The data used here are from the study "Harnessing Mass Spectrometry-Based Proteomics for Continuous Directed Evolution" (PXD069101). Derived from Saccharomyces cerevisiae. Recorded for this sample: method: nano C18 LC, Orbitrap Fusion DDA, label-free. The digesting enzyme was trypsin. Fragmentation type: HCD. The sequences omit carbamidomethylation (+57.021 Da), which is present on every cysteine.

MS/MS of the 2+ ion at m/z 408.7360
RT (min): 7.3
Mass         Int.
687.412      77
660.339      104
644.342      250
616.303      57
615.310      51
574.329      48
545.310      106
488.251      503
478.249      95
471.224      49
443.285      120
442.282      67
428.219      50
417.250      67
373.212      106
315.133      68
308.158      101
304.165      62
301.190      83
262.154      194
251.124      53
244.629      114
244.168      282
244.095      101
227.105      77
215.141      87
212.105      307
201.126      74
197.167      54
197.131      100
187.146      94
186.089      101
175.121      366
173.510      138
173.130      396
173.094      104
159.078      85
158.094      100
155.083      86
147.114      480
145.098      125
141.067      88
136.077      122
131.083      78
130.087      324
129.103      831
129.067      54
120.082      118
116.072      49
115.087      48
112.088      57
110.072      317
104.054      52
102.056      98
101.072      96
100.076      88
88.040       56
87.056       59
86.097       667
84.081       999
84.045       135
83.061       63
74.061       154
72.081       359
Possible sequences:
#1 SVASLPSR [about even, 40%]
Observed mass: 815.457 Da
Annotated peaks: 175.121 (y1+), 262.154 (y2+), 158.094 (y1-NH3+), 72.081 (immonium V), 86.097 (immonium L/I), 112.088 (immonium R-NH3)